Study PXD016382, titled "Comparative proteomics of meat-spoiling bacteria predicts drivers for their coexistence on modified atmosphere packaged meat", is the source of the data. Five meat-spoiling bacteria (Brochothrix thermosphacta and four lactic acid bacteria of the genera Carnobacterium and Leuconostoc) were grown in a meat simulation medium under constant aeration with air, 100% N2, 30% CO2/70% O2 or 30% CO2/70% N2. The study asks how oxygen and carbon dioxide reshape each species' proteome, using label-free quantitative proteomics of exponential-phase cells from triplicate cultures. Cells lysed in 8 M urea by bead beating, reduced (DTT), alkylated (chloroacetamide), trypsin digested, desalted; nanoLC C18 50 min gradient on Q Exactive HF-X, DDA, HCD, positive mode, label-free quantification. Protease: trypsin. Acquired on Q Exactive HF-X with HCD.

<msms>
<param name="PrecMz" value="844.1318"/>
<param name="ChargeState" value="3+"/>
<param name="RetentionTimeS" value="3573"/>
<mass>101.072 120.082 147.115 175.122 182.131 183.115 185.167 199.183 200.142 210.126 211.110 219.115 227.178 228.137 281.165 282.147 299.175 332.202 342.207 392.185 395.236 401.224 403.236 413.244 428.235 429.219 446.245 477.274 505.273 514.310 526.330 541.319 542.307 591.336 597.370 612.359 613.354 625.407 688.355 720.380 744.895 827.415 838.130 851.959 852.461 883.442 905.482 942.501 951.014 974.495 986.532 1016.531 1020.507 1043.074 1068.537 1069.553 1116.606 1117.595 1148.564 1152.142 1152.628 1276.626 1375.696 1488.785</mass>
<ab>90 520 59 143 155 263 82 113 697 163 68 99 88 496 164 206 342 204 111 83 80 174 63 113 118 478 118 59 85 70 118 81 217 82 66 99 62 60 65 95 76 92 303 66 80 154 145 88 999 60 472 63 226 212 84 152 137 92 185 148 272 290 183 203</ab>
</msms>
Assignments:
y1 +R 175.122
y5 591.336
y6 +E 720.380
y7 +Y 883.442
y8 +H 1020.507
y9 +Q 1148.564
y10 +Q 1276.626
y11 +V 1375.696
y11(2+) 688.355
y12 +L 1488.785
y12(2+) 744.895
y14(2+) +TI 851.959
y16(2+) +PT 951.014
y17(2+) +A 986.532
y18(2+) +L 1043.074
y19(2+) +F 1116.606
b2 +QV 228.137
b3 +A 299.175
b4 +F 446.245
y16-NH3(2+) 942.501
b2-H2O 210.126
b2-NH3 211.110
b3-H2O 281.165
b3-NH3 282.147
b4-H2O 428.235
b4-NH3 429.219
b5-H2O 541.319
b5-NH3 542.307
b6-H2O 612.359
a1 101.072
a2 200.142
precursor-H2O(3+) 838.130
internal-IL-CO 199.183
internal-AF 219.115
internal-IL 227.178
internal-AFL 332.202
internal-AFLA 403.236
internal-PTTI 413.244
internal-PTTIL 526.330
imm. F 120.082
y14(2+) iso1 852.461
Likeliest peptide: QVAFLAPTTILVQQHYETMLAR 99%
Modified residues: none
Chemical formula: C115H184N30O32S
Bond coverage: 15 of 21
Measured neutral mass: 2529.374 Da
Order taken from the database: Q1-V2, P7-T8, T9-I10, T18-A21